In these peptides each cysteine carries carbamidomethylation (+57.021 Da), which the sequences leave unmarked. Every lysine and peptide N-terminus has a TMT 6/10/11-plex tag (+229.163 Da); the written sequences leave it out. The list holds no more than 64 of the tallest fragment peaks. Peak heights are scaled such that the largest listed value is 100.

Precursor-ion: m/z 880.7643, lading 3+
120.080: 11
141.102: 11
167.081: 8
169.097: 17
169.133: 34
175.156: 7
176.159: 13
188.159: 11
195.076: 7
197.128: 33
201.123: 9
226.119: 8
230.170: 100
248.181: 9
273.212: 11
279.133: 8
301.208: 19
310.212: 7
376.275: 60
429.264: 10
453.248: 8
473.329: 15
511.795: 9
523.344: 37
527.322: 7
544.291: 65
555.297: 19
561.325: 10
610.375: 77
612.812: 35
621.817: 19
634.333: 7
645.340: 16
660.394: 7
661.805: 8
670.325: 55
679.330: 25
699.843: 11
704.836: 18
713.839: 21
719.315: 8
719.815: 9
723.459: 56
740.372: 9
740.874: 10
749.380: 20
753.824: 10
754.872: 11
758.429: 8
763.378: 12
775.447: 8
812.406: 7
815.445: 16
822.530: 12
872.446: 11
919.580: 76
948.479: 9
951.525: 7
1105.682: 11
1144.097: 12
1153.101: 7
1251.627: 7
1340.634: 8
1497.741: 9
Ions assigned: y1 376.275; y2 523.344; y3 610.375; y4 723.459; y5 822.530; y6 919.580; y8 1105.682; b1 301.208; b2 429.264; b3 544.291; b4 645.340; b5 758.429; b10-H3PO4 2+ 661.805; b11-H3PO4 2+ 719.315; a1 273.212; int(PVI) 310.212; immonium F 120.080; whole tag 230.170; b11-H3PO4 2+ M+1 719.815
Peptide: AQDTIS[+79.9663]RGS[+79.9663]DDSVPVISFK (0.55); else AQDTIS[+79.9663]RGSDDS[+79.9663]VPVISFK (0.25); else AQDTISRGS[+79.9663]DDS[+79.9663]VPVISFK (0.15)
Source protein: Ribosomal protein S6 kinase delta-1 (RPS6KC1, Q96S38); Neutral mass: 2639.271 Da

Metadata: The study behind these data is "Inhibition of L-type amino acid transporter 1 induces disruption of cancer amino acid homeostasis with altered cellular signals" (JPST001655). This sample is of Homo sapiens origin. Tryptic phosphopeptides enriched by Fe(III)-IMAC, TMT 10-plex labeled, mixed, high pH C18 fractionated; nano LC-MS/MS on Q Exactive, MS2-based TMT quantitation. Experimental condition: material: biliary tract cancer cells; strain: KKU-213; time: 30 min; extract: Fe(III)-IMAC phosphopeptide enrichment. Digestion of the proteins employed trypsin. Which instrument? Q Exactive.